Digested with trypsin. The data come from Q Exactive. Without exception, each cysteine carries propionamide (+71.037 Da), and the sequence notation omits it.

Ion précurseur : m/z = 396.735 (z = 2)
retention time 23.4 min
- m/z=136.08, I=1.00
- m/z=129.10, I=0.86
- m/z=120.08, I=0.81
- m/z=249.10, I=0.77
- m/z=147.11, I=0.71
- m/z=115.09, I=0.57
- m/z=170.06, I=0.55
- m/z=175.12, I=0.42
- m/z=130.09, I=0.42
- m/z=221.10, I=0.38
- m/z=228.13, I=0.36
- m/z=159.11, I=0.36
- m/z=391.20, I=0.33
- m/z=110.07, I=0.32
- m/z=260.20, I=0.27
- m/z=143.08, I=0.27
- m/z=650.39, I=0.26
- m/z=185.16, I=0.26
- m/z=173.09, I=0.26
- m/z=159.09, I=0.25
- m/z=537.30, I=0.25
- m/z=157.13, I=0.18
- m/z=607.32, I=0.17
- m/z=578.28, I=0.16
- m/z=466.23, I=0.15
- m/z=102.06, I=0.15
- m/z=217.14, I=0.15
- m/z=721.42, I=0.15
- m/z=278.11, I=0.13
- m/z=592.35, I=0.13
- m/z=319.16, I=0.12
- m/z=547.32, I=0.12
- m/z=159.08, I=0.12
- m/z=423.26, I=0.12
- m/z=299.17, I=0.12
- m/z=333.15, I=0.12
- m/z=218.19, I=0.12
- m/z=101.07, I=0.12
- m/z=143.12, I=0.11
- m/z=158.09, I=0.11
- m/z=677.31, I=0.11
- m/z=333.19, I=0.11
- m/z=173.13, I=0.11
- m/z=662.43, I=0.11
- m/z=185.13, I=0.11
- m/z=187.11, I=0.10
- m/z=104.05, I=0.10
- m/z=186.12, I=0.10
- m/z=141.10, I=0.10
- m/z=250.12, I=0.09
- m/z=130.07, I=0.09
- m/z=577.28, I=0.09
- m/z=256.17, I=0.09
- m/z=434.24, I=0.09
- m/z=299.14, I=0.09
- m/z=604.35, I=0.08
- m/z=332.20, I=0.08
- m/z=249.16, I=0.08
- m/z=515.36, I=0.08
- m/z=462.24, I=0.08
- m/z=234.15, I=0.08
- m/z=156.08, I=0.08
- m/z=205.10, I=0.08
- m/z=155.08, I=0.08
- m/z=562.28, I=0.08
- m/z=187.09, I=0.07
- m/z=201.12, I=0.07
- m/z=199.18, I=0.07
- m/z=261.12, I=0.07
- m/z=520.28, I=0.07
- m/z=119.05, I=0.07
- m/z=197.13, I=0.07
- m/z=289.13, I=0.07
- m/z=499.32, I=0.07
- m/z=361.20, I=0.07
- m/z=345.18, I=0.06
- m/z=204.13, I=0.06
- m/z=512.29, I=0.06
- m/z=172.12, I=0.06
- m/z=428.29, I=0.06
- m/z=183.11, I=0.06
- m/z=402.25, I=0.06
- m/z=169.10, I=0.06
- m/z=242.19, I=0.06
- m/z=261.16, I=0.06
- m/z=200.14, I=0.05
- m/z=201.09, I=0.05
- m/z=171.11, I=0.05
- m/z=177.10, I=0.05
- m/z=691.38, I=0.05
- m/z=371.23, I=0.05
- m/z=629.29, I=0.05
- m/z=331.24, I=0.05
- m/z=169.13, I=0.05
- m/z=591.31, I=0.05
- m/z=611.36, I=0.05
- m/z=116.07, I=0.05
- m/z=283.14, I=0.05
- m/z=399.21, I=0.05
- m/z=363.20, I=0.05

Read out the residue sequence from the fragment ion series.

The neutral mass calculated from the precursor m/z 396.735 and charge 2+ is 791.455 Da.

The y series is read from the C-terminus and starts from water plus a proton (19.018):
y1 147.11: +128.09 = K
y2 260.20: +113.09 = L/I
y3 423.26: +163.06 = Y
y4 537.30: +114.04 = N
y5 650.39: +113.09 = L/I
y6 721.42: +71.03 = A
What remains between the final y ion and the whole peptide (MH+)? 71.04 = A

b ladder (N-terminus first), start = proton (1.007):
b2 143.08: +142.07 = a gap consistent with A + A
b3 256.17: +113.09 = L/I

The matching sequence is AALNYIK, which has a calculated mass of 791.454 Da. The mass differences alone cannot distinguish L from I.

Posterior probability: 99%
Peak labels:
115.09 a2
129.10 y1-18
130.09 y1-17
136.08 immonium Y
143.08 b2
147.11 y1
242.19 y2-18
256.17 b3
260.20 y2
299.17 internal ALN
391.20 internal LNY
423.26 y3
520.28 y4-17
537.30 y4
650.39 y5
721.42 y6